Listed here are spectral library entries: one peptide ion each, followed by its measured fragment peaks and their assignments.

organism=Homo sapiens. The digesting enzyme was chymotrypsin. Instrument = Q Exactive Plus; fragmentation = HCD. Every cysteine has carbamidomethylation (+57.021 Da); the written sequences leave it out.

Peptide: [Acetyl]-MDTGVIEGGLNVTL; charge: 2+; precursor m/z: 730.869
104.0532 <52> (immonium M)
120.0810 <93>
129.1025 <38>
132.1020 <112> (y1)
146.0634 <110> (a1)
171.0763 <37>
174.0583 <226> (b1)
186.1241 <65> (internal NV-CO)
187.1442 <62>
189.0871 <142>
199.0712 <65>
201.1235 <62> (internal VT)
210.0254 <90>
214.1184 <84> (internal NV)
215.1396 <81> (y2-H2O)
228.1341 <73> (internal LN)
233.1495 <511> (y2)
256.0925 <97> (internal DTG-H2O)
274.1032 <45> (internal DTG)
285.1559 <50> (internal GLN)
289.0850 <217> (b2)
311.1700 <48>
315.1660 <38> (internal NVT)
342.1754 <73> (internal GGLN)
345.1767 <45>
346.1063 <50>
357.1770 <49> (internal IEGG)
362.1383 <35> (a3)
372.1224 <300> (b3-H2O)
373.1725 <55> (internal DTGV)
390.1329 <109> (b3)
396.2245 <53>
403.1280 <55>
413.2501 <44>
424.2182 <62>
429.1437 <999> (b4-H2O)
441.2455 <148>
447.1542 <750> (b4)
453.2079 <48>
454.1933 <53>
471.2165 <54>
500.2132 <46>
507.2559 <35>
518.2273 <46> (a5)
525.2653 <67>
528.2116 <76> (b5-H2O)
542.2919 <73>
546.2225 <478> (b5)
552.2772 <105>
553.2641 <63>
567.2770 <48>
570.2881 <113>
584.3030 <54>
636.2993 <38>
638.3526 <57>
641.2952 <35> (b6-H2O)
653.3244 <40>
654.3098 <40>
655.3823 <47> (y7-H2O)
659.3053 <103> (b6)
683.3731 <111>
766.4108 <37>
767.3989 <39>
784.4189 <44> (y8-H2O)
Confidence in the match: 0.99

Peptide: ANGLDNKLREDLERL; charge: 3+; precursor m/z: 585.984
110.0717 <98>
120.0810 <324>
129.1023 <232>
132.1020 <119> (y1)
136.0760 <192>
140.1434 <112>
141.0660 <221>
143.1179 <126>
150.0582 <175>
158.0924 <71> (a2)
166.0865 <73>
169.0609 <168> (b2-NH3)
182.0813 <94>
186.0872 <277> (b2)
201.1230 <66>
213.0867 <220>
243.1093 <219> (b3)
311.1705 <224>
360.1560 <100>
377.1801 <92>
397.2598 <131>
446.7536 <66>
447.2579 <94>
465.7517 <107> (y7²⁺)
503.2973 <344>
503.7988 <563>
520.7920 <73>
522.2976 <184> (y8²⁺)
524.2903 <282> (y13³⁺)
528.8011 <79>
529.3069 <137>
530.3290 <161> (y4)
536.3139 <67>
542.6135 <128>
548.2911 <87>
550.3107 <76>
550.6245 <208>
556.6294 <205>
562.3049 <312> (y14³⁺)
562.8351 <65>
568.6301 <66>
574.3069 <129>
574.6367 <190>
576.8356 <118>
577.3366 <165> (y9-H2O²⁺)
579.9814 <104> (prec-H2O³⁺)
580.3086 <572> (prec-NH3³⁺)
643.3674 <368> (y10²⁺)
644.3426 <125>
692.3682 <168> (y11-NH3²⁺)
700.8782 <839> (y11²⁺)
729.3898 <179>
756.4067 <67>
757.4185 <248> (y12²⁺)
777.4165 <95> (y13-NH3²⁺)
785.9311 <999> (y13²⁺)
793.5070 <127>
825.4295 <67>
825.9325 <104>
834.4333 <71> (y14-NH3²⁺)
834.9406 <91> (y14-NH3²⁺ M+1)
842.9532 <141> (y14²⁺)
848.4371 <239>
899.2793 <80>
Confidence in the match: 0.99

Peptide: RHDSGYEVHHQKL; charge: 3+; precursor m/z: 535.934
101.0715 <62> (immonium Q)
102.0556 <111> (immonium E)
110.0716 <999> (immonium H)
120.0809 <131>
129.1023 <862>
132.1019 <148> (y1)
136.0757 <442> (immonium Y)
157.1083 <79>
167.0550 <91>
239.1506 <146>
240.1345 <174>
248.6163 <84> (b4²⁺)
260.1965 <216> (y2)
266.1231 <247> (internal HQ)
275.1249 <191> (internal HH)
277.1258 <138> (b5²⁺)
281.0513 <62>
294.1671 <82> (b2)
299.0611 <523>
300.1610 <80>
315.6770 <62>
331.6895 <155> (y5²⁺)
344.6612 <370>
358.6593 <145> (b6²⁺)
359.0290 <86>
370.2457 <74> (y3-H2O)
371.2302 <97> (y3-NH3)
381.2246 <145> (y6²⁺)
388.2553 <63> (y3)
394.2193 <121> (internal HQK)
403.1852 <71> (internal HHQ)
409.1906 <265> (b3)
415.0357 <146>
423.1805 <477> (b7²⁺)
486.5609 <290>
492.2352 <467>
498.2382 <249>
520.6017 <81>
524.2546 <84>
525.3156 <280> (y4)
527.2455 <91>
529.9277 <195> (prec-H2O³⁺)
530.2595 <353> (prec-NH3³⁺)
541.2430 <244> (b9²⁺)
553.2473 <293> (b5)
595.7763 <168>
609.7750 <205> (b10²⁺)
618.2855 <145>
659.8102 <83>
662.3737 <253> (y5)
673.8029 <346> (b11²⁺)
677.8318 <108>
688.3145 <89> (a6)
713.3432 <182>
716.3100 <204> (b6)
737.8531 <101> (b12²⁺)
738.3466 <198>
746.8538 <229>
761.4446 <116> (y6)
817.3567 <141> (a7)
845.3531 <674> (b7)
916.4229 <120> (a8)
944.4214 <330> (b8)
1081.4814 <295> (b9)
Confidence in the match: 0.99